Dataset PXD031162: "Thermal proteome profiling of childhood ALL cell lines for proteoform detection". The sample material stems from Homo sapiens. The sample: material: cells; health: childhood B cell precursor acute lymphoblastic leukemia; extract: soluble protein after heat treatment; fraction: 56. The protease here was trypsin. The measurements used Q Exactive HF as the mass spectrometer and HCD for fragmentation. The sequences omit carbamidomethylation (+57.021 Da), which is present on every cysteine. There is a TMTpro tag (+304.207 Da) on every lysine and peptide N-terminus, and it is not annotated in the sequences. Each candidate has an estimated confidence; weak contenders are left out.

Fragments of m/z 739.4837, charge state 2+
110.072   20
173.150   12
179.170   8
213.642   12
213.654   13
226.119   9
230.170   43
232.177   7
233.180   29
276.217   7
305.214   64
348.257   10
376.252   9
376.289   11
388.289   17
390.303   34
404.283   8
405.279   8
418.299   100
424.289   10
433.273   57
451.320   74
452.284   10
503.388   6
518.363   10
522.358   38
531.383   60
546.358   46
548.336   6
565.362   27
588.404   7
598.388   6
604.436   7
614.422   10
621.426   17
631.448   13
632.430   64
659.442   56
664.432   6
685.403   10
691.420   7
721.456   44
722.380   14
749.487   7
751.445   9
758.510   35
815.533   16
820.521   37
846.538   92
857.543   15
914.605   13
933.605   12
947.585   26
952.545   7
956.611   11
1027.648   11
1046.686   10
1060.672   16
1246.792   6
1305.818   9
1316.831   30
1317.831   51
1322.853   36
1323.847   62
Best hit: LITPQVAK
Posterior probability: 99%
Formula: C56[13C]14H122N12[15N]4O17; Calculated monoisotopic mass: 1476.9525 Da; Mass error: +0.2 ppm; Bonds covered: 7 of 7; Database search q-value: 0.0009; Protein match: Protein PAT1 homolog 1 (PATL1, Q86TB9); Taxon: Homo sapiens
Assignments:
110.072   20 unassigned
173.150   12 unassigned
179.170   8 unassigned
213.642   12 unassigned
213.654   13 unassigned
226.119   9 unassigned
230.170   43 unassigned
232.177   7 unassigned
233.180   29 unassigned
276.217   7 unassigned
305.214   64 cleaved tag
348.257   10 unassigned
376.252   9 unassigned
376.289   11 unassigned
388.289   17 unassigned
390.303   34 a1
404.283   8 unassigned
405.279   8 unassigned
418.299   100 b1
424.289   10 unassigned
433.273   57 unassigned
451.320   74 y1
452.284   10 unassigned
503.388   6 a2
518.363   10 unassigned
522.358   38 y2
531.383   60 b2
546.358   46 unassigned
548.336   6 unassigned
565.362   27 unassigned
588.404   7 unassigned
598.388   6 unassigned
604.436   7 a3
614.422   10 b3-H2O
621.426   17 y3
631.448   13 unassigned
632.430   64 b3
659.442   56 unassigned
664.432   6 unassigned
685.403   10 unassigned
691.420   7 unassigned
721.456   44 unassigned
722.380   14 unassigned
749.487   7 y4
751.445   9 unassigned
758.510   35 unassigned
815.533   16 unassigned
820.521   37 unassigned
846.538   92 y5
857.543   15 b5
914.605   13 unassigned
933.605   12 unassigned
947.585   26 y6
952.545   7 unassigned
956.611   11 b6
1027.648   11 b7
1046.686   10 unassigned
1060.672   16 y7
1246.792   6 unassigned
1305.818   9 unassigned
1316.831   30 unassigned
1317.831   51 unassigned
1322.853   36 unassigned
1323.847   62 unassigned
Probable co-eluting peptide: QLIVGVNK (2+, m/z 739.98): b2 546.358, y2 565.362, b3 659.442, y3 664.432, y4 721.456, b4 758.510, b5 815.533, y5 820.521, b6 914.605, y6 933.605, y7 1046.686